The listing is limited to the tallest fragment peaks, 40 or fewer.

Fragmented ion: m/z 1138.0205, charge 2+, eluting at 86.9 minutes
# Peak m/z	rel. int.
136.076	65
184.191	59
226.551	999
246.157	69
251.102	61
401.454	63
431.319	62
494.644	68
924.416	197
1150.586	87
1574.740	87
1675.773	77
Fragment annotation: 246.16 (y2); 924.42 (y9); 1150.59 (y11); 1574.74 (y15); 251.10 (b2); 136.08 (imm. Y)
Match: SYYGETGGFYLLSAAGNYDAR - 90%
Mods: none
Backbone bonds with an ion: 5 of 20
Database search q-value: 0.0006
Order taken from the database: S1-Y2, Y3-T6, G7-Y10, S13-D19, A20-R21

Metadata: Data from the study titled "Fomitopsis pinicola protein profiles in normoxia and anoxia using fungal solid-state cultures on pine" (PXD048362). organism=Fomitopsis pinicola. Enzyme: trypsin. Instrument used: Orbitrap Exploris 480.